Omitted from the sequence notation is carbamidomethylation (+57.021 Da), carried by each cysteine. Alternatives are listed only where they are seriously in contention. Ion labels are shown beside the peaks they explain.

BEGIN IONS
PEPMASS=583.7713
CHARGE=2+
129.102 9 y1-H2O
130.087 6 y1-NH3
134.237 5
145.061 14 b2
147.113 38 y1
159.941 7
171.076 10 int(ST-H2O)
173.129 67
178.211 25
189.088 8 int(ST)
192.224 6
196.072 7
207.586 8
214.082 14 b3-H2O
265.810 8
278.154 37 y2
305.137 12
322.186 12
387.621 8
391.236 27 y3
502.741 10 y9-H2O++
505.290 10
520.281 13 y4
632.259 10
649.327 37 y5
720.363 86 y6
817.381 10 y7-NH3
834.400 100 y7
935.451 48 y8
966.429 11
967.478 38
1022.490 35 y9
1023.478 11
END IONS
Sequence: GSSTNAEELMK
ID confidence: 0.99
Molecular formula: C46H79N13O20S; Precursor mass error: -0.4 ppm; From protein: Deoxyribodipyrimidine photo-lyase (LOC113502134, A0A7E5WF40); Protein positions: 34-44; Organism: Trichoplusia ni; Neutral mass: 1165.528 Da

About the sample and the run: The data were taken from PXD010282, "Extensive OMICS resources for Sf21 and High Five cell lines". The study covers Spodoptera frugiperda and Trichoplusia ni. The sample: strain: High Five; material: cells; extract: tryptic peptides, high pH reversed-phase prefractionated; method: MaxQuant Andromeda peak list, HCD FTMS. Digestion protease: trypsin. Note that fragments of known charge are reported as if singly charged.